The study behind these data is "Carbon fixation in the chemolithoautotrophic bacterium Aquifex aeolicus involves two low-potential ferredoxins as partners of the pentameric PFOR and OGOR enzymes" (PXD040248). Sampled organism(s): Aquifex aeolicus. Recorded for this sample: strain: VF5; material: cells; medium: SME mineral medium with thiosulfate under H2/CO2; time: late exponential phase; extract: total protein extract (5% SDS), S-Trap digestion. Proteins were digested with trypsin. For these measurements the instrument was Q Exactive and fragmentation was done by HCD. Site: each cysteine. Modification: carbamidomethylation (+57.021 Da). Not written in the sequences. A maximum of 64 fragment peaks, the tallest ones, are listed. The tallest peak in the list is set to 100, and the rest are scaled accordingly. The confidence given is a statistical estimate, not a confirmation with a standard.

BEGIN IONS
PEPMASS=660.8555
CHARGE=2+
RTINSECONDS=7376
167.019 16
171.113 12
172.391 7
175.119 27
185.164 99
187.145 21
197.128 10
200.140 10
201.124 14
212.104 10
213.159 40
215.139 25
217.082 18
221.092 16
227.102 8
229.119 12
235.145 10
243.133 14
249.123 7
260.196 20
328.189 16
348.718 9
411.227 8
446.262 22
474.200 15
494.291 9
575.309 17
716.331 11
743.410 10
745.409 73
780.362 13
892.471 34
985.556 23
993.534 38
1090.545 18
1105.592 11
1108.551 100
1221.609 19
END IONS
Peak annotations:
1108.551	y10
185.164	a2
745.409	y7
213.159	b2
993.534	y9
892.471	y8
215.139	internal-LE-28
446.262	y4
260.196	y2
1090.545	y10-18
217.082	internal-DT
575.309	y5
328.189	b3
201.124	internal-LD-28
243.133	internal-LE
171.113	internal-GL
229.119	internal-LD
411.227	b4-18
249.123	internal-TF
Putative IDs:
1. VLDTFGLEGELK: confident, 99%
Modified residues: none
Formula: C60H97N13O20
Mass error: -0.6 ppm
Matched intensity: 70%
Cleavages seen: 7 of 11
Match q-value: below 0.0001